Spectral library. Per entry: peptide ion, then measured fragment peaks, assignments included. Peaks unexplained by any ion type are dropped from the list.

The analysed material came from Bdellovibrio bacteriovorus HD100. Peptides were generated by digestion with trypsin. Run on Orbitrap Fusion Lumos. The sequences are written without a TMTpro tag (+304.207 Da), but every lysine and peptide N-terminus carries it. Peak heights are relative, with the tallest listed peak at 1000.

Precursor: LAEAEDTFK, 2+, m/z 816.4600
  305.214;405 = whole tag
  390.304;471 = a1
  418.299;1000 = b1
  451.320;782 = y1
  461.340;54 = a2
  489.336;527 = b2
  590.384;128 = a3
  598.388;447 = y2
  618.379;759 = b3
  661.424;39 = a4
  681.425;50 = y3-18
  689.414;346 = b4
  699.436;858 = y3
  790.464;54 = a5
  796.456;44 = y4-18
  807.455;204 = parent-18^2+
  814.462;436 = y4
  818.458;371 = b5
  925.501;57 = y5-18
  933.485;985 = b6
  943.504;303 = y5
  1014.541;433 = y6
  1016.524;69 = b7-18
  1034.536;327 = b7
  1125.574;81 = y7-18
  1143.581;256 = y7
  1163.589;113 = b8-18
  1181.606;197 = b8
  1196.617;42 = y8-18
  1214.621;527 = y8
How sure: secure